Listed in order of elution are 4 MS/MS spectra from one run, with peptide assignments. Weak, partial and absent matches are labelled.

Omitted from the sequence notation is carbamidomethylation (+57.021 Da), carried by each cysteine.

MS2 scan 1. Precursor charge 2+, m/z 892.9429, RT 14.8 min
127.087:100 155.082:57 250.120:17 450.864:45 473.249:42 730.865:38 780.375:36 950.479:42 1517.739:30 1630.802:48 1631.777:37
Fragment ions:
y4	473.249
y7 +P(ox)GH	780.375
y9 +GL	950.479
y14(2+)	730.865
y15 +G	1517.739
y16 +P(ox)	1630.802
b2 +GP	155.082
b3-H2O	250.120
a2	127.087
Proposed peptide: GPP(ox)GPP(ox)GKDGLP(ox)GHP(ox)GQR (prob. 0.35)
Precursor neutral mass: 1783.871 Da

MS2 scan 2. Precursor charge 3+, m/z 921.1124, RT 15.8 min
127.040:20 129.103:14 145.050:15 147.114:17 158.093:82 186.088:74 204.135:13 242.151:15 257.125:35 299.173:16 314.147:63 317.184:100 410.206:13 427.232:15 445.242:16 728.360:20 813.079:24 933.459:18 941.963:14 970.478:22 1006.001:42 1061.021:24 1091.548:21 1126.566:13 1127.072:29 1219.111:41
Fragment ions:
y1 +K	147.114
y2 +G	204.135
y3 +P(ox)	317.184
b2 +GQ	186.088
b3 +Q	314.147
y1-H2O	129.103
y3-H2O	299.173
a2	158.093
int. QQ	257.125
Proposed peptide: GQQGSAGSM(ox)GPRGPP(ox)GDVGLP(ox)GEHGIP(ox)GK (prob. 0.15); alternatively GQQGSAGSMGP(ox)RGPP(ox)GDVGLP(ox)GEHGIP(ox)GK (prob. 0.10); alternatively GQQGSAGSMGPRGP(ox)P(ox)GDVGLP(ox)GEHGIP(ox)GK (prob. 0.10)
The site of the modification is ambiguous.
Precursor neutral mass: 2760.315 Da

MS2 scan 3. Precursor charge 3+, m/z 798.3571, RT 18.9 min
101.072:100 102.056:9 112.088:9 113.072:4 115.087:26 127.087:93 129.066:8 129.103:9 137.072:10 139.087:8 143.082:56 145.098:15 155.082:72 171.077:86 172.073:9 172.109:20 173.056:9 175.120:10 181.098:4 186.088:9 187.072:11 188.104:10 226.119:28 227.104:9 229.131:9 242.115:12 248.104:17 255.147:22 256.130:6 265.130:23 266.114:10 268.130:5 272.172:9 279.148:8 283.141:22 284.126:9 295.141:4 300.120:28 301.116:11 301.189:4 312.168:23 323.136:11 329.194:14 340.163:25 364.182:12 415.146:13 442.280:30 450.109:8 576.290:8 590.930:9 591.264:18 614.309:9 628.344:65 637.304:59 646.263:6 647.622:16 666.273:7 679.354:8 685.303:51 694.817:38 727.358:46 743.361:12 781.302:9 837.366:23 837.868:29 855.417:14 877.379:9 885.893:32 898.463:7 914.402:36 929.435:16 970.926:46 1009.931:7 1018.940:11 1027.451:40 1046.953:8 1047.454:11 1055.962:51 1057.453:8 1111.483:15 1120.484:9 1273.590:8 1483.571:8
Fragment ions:
y1 +R	175.120
y2 +P	272.172
y3 +G	329.194
y4 +I	442.280
y6 +GE	628.344
y9 +GED	929.435
y12 +GMR	1273.590
y12(2+)	637.304
y13(2+) +D	694.817
y16(2+) +P(ox)GD	837.366
y17(2+) +P	885.893
y18(2+) +G	914.402
y19(2+) +P(ox)	970.926
y20(2+) +P(ox)	1027.451
y21(2+) +G	1055.962
b2 +GP	155.082
b3 +Q	283.141
b4 +G	340.163
y3-NH3	312.168
y17-NH3(2+)	877.379
y20-NH3(2+)	1018.940
y21-H2O(2+)	1046.953
y21-NH3(2+)	1047.454
y22-NH3(2+)	1111.483
b2-H2O	137.072
b3-H2O	265.130
b3-NH3	266.114
b4-NH3	323.136
a2	127.087
a3	255.147
int. GP(ox)-CO	143.082
int. GP(ox)	171.077
int. GD	173.056
int. QG	186.088
int. GE	187.072
int. PQ	226.119
int. P(ox)P(ox)	227.104
int. P(ox)GP	268.130
int. GP(ox)P(ox)	284.126
imm. Q	101.072
imm. E	102.056
imm. R-NH3	112.088
y16(2+) isotope	837.868
Proposed peptide: GPQGP(ox)P(ox)GPP(ox)GDDGMRGEDGEIGPR (prob. 0.75)
Precursor neutral mass: 2392.049 Da

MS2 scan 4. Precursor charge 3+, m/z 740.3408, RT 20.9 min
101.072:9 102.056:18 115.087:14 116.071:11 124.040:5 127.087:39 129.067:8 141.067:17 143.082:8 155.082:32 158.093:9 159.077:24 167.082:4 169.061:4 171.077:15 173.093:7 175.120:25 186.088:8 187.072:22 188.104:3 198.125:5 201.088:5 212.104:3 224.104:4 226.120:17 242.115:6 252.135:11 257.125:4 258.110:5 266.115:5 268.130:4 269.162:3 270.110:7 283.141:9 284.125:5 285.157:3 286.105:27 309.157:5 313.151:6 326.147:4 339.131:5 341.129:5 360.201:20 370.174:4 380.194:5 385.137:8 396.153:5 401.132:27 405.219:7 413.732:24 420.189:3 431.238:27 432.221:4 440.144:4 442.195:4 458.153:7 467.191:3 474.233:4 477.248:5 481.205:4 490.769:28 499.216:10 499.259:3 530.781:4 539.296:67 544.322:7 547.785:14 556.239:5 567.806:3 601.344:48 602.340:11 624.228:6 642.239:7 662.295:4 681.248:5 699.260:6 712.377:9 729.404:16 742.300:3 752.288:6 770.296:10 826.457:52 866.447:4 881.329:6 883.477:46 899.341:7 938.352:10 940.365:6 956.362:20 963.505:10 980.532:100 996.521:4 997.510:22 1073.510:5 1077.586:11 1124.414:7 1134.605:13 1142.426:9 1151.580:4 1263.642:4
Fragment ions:
y1 +R	175.120
y3 +GQ	360.201
y4 +A	431.238
y5 +L	544.322
y6 +G	601.344
y7 +Q	729.404
y8 +P	826.457
y8(2+)	413.732
y9 +G	883.477
y10 +P	980.532
y10(2+)	490.769
y11 +P	1077.586
y11(2+)	539.296
y12 +G	1134.605
y12(2+)	567.806
y13 +E	1263.642
b2 +GE	187.072
b11	956.362
b13 +EG	1142.426
y1-NH3	158.093
y7-NH3	712.377
y8-NH3(2+)	405.219
y9-NH3	866.447
y10-NH3	963.505
y11-NH3(2+)	530.781
b2-H2O	169.061
b4-H2O	339.131
b11-H2O	938.352
b13-H2O	1124.414
a2	159.077
int. GP-CO	127.087
int. GA	129.067
int. P(ox)G-CO	143.082
int. GP	155.082
int. P(ox)G	171.077
int. AE-CO	173.093
int. QG	186.088
int. PQ-CO	198.125
int. AE	201.088
int. GPS-H2O	224.104
int. PQ	226.120
int. GPS	242.115
int. GPP	252.135
int. AGQ	257.125
int. GAE	258.110
int. EGP-H2O	266.115
int. DGP	270.110
int. GPQ	283.141
int. EGP	284.125
int. P(ox)GD	286.105
int. GPPG	309.157
int. PSGA	313.151
int. PGPQ	380.194
int. DDGP	385.137
int. P(ox)GDD	401.132
int. PSGAE	442.195
int. P(ox)GDDG	458.153
int. PPGPQ	477.248
int. PSGAEG	499.216
imm. Q	101.072
imm. E	102.056
Proposed peptide: GEP(ox)GDDGPSGAEGPPGPQGLAGQR (prob. 0.35); alternatively GEPGDDGP(ox)SGAEGPPGPQGLAGQR (prob. 0.10)
The site of the modification is ambiguous.
Precursor neutral mass: 2218.001 Da

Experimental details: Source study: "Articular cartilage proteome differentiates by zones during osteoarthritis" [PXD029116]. The sample originates from Homo sapiens. Experimental condition: material: articular cartilage; extract: middle zone. Peptides were produced with trypsin as the protease. Acquisition was done on Q Exactive.